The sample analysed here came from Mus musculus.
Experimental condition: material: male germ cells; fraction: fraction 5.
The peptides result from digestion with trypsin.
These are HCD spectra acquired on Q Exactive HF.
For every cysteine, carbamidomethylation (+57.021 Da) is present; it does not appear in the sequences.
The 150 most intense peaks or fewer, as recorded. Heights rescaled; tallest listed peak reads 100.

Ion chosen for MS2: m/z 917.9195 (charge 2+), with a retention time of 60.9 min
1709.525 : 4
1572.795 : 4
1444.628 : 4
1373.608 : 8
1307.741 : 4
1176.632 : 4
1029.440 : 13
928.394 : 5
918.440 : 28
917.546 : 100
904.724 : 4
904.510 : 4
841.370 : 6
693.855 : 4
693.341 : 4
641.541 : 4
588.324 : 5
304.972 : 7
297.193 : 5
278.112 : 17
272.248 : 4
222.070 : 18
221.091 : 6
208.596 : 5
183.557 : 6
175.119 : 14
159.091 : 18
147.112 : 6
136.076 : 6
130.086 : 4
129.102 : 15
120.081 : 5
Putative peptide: GYGLASTGVTSGCYQWK
Certainty: very high
Elemental formula: C81H119N21O26S; Calculated monoisotopic mass: 1833.8356 Da; Error: -6.1 ppm; Share of listed intensity explained: 28%; Cleavages seen: 6 of 16; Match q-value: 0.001; Protein match: HECT-type E3 ubiquitin transferase (Herc1, E9PZP8); Protein positions: 2057-2073; Species: Mus musculus; Measured neutral mass: 1833.824 Da; Stretches of unproven order: G1-Y2, L4-A5, S6-V9, S11-W16
Fragment matches:
129.102 y1-H2O
130.086 y1-NH3
136.076 imm Y
147.112 y1
159.091 imm W
221.091 b2
278.112 b3
928.394 y7
1029.440 y8
1373.608 y12